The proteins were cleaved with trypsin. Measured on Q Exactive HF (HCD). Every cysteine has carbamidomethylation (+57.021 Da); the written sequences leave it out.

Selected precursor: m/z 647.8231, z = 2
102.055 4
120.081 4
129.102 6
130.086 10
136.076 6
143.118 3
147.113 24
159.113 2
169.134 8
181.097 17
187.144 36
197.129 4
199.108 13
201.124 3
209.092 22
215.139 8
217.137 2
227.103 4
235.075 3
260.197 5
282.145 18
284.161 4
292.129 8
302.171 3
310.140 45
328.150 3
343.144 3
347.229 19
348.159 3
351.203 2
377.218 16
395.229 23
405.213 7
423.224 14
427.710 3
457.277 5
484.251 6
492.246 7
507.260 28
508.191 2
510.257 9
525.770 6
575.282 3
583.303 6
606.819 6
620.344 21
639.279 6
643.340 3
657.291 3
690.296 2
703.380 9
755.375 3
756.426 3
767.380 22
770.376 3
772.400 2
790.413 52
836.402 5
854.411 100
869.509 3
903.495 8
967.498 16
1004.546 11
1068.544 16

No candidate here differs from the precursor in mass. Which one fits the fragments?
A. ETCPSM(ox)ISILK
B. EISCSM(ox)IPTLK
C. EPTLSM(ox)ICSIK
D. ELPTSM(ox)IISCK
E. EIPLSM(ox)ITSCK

Option: C; peptide: EPTLSM(ox)ICSIK.

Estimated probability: 99%
Fragment matches: a1 at 102.055, y1-H2O at 129.102, y1-NH3 at 130.086, y1 at 147.113, internal TL-CO at 187.144, internal TL-H2O at 197.129, a2 at 199.108, internal LS at 201.124, b2-H2O at 209.092, internal TL at 215.139, b2 at 227.103, internal SM(ox) at 235.075, y2 at 260.197, internal TLS-H2O at 284.161, internal TLS at 302.171, b3-H2O at 310.140, b3 at 328.150, y3 at 347.229, internal LSM(ox) at 348.159, b4-H2O at 423.224, y7++ at 427.710, y8++ at 484.251, y4 at 507.260, internal SM(ox)IC at 508.191, b5-H2O at 510.257, y9-H2O++ at 525.770, y10++ at 583.303, y5 at 620.344, b6-H2O at 657.291, y6-CH4SO at 703.380, y6 at 767.380, b7-H2O at 770.376, y7-CH4SO at 790.413, y7-H2O at 836.402, y7 at 854.411, y8-CH4SO at 903.495, y8 at 967.498, y9-CH4SO at 1004.546, y9 at 1068.544